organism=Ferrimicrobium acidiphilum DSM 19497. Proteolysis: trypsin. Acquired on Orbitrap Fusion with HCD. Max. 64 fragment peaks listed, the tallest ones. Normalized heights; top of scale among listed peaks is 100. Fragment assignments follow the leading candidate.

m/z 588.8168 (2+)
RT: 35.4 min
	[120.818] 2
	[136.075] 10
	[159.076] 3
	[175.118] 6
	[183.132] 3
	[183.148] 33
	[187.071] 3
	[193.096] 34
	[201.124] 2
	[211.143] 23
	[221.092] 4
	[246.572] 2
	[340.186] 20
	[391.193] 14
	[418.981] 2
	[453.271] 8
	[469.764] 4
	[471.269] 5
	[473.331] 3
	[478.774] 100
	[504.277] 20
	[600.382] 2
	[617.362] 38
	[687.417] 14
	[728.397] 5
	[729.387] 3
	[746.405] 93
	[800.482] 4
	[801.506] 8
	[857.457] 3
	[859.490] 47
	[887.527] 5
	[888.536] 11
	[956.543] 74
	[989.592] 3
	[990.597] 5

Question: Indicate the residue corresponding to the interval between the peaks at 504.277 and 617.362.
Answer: The gap equals 113.085 and corresponds to leucine or isoleucine (L/I), which has a residue mass of 113.084.

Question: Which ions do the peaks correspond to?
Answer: 478.774 (y8²⁺), 746.405 (y6), 956.543 (y8), 859.490 (y7), 617.362 (y5), 193.096 (a2), 183.148 (int PL-CO), 211.143 (int PL), 504.277 (y4), 340.186 (int PLE), 391.193 (y3), 136.075 (immonium Y), 453.271 (int PLEL), 175.118 (y1), 728.397 (y6-H2O), 221.092 (b2), 469.764 (y8-H2O²⁺), 201.124 (int LS)

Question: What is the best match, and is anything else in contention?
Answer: GYPLELLSQ(+0.98)R (very high, 98%)

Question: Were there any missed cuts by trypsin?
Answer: None present.

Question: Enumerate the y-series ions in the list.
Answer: y1, y3, y4, y5, y6, y7 and y8.

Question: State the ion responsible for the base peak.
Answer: The peak at m/z 478.774 belongs to y8²⁺, i.e. the last 8 residues (PLELLSQR), charge 2+.